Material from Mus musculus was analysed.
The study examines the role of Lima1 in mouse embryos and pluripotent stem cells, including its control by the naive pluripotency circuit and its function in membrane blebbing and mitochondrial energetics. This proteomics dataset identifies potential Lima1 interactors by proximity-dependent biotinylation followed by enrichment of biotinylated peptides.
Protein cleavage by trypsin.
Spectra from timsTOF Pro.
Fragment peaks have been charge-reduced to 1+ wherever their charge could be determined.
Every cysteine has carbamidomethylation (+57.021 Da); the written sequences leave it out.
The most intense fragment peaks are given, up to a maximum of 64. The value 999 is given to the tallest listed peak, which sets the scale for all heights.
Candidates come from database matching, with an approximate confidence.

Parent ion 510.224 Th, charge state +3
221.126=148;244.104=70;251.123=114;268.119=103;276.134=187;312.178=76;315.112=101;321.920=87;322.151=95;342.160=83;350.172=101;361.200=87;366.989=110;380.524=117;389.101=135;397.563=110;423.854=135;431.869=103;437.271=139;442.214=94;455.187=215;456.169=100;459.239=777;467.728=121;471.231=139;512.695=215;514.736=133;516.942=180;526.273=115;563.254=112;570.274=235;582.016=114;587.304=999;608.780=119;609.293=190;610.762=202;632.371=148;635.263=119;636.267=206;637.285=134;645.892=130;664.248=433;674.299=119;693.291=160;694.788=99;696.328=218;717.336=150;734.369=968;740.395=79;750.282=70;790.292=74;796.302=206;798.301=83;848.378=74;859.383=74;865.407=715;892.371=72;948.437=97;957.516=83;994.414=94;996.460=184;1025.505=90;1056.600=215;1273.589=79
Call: CPGWYMFQFHR (confident, 99%)
Modified residues: only the fixed ones
Theoretical neutral mass: 1527.6540 Da
Share of listed intensity explained: 45%
Bond coverage: 7 of 10
Neutral mass: 1527.650 Da
Peak labels: 312.178 y2 | 459.239 y3 | 587.304 y4 | 734.369 y5 | 865.407 y6 | 514.736 y7++ | 315.112 b3 | 664.248 b5 | 442.214 y3-NH3 | 570.274 y4-NH3 | 717.336 y5-NH3 | 848.378 y6-NH3 | 244.104 int GW | 276.134 int FQ | 635.263 int PGWYM